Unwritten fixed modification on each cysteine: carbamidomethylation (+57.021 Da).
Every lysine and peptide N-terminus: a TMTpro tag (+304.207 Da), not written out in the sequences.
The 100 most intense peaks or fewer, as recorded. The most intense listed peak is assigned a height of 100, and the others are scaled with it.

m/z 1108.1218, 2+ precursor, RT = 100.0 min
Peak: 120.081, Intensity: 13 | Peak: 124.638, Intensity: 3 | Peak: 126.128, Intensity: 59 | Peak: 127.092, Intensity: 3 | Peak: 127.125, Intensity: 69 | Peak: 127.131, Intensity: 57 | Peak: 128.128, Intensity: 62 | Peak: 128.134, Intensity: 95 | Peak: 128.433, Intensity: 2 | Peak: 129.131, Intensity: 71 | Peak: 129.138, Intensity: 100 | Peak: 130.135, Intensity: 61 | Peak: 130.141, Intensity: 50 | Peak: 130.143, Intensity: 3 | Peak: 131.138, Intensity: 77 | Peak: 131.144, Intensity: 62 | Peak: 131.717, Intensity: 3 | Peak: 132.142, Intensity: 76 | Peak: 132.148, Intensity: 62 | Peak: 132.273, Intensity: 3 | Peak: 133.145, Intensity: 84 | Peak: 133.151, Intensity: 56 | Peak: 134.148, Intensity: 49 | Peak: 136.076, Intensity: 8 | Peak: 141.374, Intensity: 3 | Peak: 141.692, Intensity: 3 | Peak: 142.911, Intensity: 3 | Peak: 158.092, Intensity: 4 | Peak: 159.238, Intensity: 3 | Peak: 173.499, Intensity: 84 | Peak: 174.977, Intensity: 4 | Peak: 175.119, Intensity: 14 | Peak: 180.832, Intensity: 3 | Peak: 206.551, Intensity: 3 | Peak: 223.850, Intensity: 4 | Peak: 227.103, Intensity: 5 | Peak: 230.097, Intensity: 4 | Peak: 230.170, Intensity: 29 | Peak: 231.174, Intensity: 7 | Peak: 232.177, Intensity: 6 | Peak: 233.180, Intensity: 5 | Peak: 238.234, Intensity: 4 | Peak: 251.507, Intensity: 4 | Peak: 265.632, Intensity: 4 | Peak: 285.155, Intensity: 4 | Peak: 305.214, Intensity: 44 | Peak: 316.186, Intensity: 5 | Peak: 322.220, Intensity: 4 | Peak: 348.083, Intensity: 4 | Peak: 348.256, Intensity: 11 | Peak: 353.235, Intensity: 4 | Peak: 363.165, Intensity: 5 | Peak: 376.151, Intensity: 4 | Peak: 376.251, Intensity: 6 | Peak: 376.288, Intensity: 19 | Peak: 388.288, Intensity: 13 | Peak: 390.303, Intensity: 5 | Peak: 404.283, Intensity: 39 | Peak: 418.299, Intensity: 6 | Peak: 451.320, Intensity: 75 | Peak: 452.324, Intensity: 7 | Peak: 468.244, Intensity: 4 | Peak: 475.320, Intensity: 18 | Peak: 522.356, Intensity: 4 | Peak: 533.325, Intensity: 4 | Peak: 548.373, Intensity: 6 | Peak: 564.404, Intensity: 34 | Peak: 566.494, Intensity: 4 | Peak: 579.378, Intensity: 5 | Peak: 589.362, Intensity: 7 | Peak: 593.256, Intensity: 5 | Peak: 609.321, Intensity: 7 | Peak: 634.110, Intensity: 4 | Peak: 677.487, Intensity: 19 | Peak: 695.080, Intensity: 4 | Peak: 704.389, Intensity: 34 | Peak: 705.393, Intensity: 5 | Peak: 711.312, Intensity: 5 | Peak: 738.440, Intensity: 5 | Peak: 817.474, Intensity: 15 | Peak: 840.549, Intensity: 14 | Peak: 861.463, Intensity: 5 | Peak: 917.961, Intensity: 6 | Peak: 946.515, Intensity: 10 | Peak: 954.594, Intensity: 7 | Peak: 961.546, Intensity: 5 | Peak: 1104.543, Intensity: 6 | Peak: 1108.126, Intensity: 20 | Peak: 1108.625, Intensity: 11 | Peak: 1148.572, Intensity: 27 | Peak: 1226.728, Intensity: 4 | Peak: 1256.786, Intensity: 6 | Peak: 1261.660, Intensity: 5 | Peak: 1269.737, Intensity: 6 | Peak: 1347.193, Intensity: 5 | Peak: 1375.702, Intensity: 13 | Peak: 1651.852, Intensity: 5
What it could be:
  VANDIESDINYLLK: 99%
Formula: C87[13C]14H165N19[15N]4O31
Calculated monoisotopic mass: 2214.2393 Da
Precursor mass error: -4.6 ppm
Bonds covered: 12 of 13
From protein: Angiotensin-converting enzyme (Ace, P47820)
Residues: 449-462
Taxon: Rattus norvegicus
Neutral mass: 2214.229 Da
Order taken from the database: S7-D8
Ion assignments: 129.14 -> reporter, 128.13 -> reporter, 133.15 -> reporter, 131.14 -> reporter, 132.14 -> reporter, 451.32 -> y1, 129.13 -> reporter, 127.13 -> reporter, 128.13 -> reporter, 132.15 -> reporter, 131.14 -> reporter, 130.14 -> reporter, 126.13 -> reporter, 127.13 -> reporter, 133.15 -> reporter, 130.14 -> reporter, 134.15 -> reporter, 305.21 -> cleaved tag, 404.28 -> b1, 704.39 -> b4, 564.40 -> y2, 1148.57 -> b8, 1108.13 -> p++, 376.29 -> a1, 677.49 -> y3, 475.32 -> b2, 817.47 -> b5, 840.55 -> y4, 1375.70 -> b10, 1108.63 -> p++ isotope, 946.52 -> b6, 136.08 -> imm(Y), 589.36 -> b3, 452.32 -> y1 isotope, 954.59 -> y5, 1269.74 -> y8, 1651.85 -> b12, 1261.66 -> b9, 705.39 -> b4 isotope, 130.14 -> reporter

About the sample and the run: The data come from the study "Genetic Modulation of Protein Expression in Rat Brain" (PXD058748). Derived from Rattus norvegicus. Experimental condition: material: whole brain. The proteins were cleaved with trypsin. Instrument used: Orbitrap Fusion. Fragmentation used: HCD.